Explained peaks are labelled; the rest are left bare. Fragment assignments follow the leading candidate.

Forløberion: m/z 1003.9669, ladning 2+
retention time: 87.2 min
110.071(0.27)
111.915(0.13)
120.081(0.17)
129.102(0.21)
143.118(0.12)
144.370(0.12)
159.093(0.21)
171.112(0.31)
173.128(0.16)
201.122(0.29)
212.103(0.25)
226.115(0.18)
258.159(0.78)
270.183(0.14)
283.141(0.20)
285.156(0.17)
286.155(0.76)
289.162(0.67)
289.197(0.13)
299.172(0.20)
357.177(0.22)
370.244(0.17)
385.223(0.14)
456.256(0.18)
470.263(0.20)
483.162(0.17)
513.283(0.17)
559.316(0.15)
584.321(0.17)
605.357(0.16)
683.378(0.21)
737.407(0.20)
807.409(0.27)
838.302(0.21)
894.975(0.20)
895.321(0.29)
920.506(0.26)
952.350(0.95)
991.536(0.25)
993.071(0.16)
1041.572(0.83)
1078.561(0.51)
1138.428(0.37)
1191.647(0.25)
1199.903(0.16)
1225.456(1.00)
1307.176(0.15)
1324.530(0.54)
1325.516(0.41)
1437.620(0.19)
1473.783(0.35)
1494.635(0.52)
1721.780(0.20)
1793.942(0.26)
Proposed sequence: unassigned

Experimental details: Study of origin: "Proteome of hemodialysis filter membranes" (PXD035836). The specimen is from Homo sapiens. The sample: material: hemodialysis membrane eluate; clinical group: end stage renal disease; treatment: hemodialysis; extract: chaotropic buffer elution; time: day 9; method: Orbitrap Exploris 480 with FAIMS. Peptides were generated by digestion with trypsin. Spectra were acquired by HCD fragmentation.